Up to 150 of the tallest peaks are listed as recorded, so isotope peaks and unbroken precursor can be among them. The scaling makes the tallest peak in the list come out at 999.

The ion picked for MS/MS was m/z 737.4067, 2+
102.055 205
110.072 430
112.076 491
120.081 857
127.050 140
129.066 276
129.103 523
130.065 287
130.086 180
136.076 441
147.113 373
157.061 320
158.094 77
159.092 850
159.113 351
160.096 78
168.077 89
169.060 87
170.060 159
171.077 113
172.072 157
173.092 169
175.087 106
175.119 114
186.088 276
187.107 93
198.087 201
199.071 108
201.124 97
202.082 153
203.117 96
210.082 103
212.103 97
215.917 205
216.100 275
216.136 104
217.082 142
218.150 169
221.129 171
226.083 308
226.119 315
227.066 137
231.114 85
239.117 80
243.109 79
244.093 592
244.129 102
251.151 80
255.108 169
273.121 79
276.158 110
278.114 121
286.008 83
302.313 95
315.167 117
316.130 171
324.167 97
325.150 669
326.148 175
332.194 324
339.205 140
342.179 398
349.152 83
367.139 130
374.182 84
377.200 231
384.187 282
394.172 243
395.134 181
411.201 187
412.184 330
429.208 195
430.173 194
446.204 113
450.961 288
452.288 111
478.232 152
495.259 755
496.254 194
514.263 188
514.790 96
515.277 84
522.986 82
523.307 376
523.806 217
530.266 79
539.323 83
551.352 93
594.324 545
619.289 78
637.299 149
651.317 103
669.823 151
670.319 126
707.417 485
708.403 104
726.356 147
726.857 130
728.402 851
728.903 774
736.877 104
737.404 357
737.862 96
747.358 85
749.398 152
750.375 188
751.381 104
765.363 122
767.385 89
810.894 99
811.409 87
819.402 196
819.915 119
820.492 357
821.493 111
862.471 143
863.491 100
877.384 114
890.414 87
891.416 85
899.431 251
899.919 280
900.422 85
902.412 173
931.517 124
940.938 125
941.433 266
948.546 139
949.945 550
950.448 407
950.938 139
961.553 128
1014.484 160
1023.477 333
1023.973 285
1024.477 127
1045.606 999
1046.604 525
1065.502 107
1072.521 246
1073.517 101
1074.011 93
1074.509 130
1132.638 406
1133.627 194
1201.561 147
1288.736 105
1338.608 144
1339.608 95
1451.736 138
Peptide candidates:
  QGK(fo)SPQLLVYNAK - 90%
Molecular formula: C66H108N18O20
Calculated monoisotopic mass: 1472.7987 Da
Precursor mass error: +0.1 ppm
Bonds covered: 11 of 12
Observed mass: 1472.799 Da
Peak assignments:
129.103,y1-H2O
130.086,y1-NH3
136.076,Imm-Y
147.113,y1
158.094,a2
168.077,b2-H2O
169.060,b2-NH3
186.088,b2
201.124,y2-NH3
218.150,y2
315.167,y3-NH3
324.167,b3-H2O
325.150,b3-NH3
332.194,y3
339.205,internal PQL
342.179,b3
349.152,internal YNA
411.201,b4-H2O
412.184,b4-NH3
429.208,b4
452.288,internal PQLL
478.232,y4-NH3
495.259,y4
514.790,y9-NH3++
523.307,y9++
523.806,y9++ 13C
551.352,internal PQLLV
594.324,y5
637.299,b6-NH3
707.417,y6
728.402,prec-H2O++
728.903,prec-H2O++ 13C
737.404,prec++
749.398,b7-H2O
750.375,b7-NH3
751.381,b7-NH3 13C
820.492,y7
821.493,y7 13C
862.471,b8-H2O
931.517,y8-NH3
948.546,y8
961.553,b9-H2O
1045.606,y9
1046.604,y9 13C
1132.638,y10
1288.736,y11

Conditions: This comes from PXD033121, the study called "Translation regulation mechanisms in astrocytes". The sample under study is from Mus musculus. The proteins were cleaved with trypsin. Data were collected with HCD fragmentation on Q Exactive HF.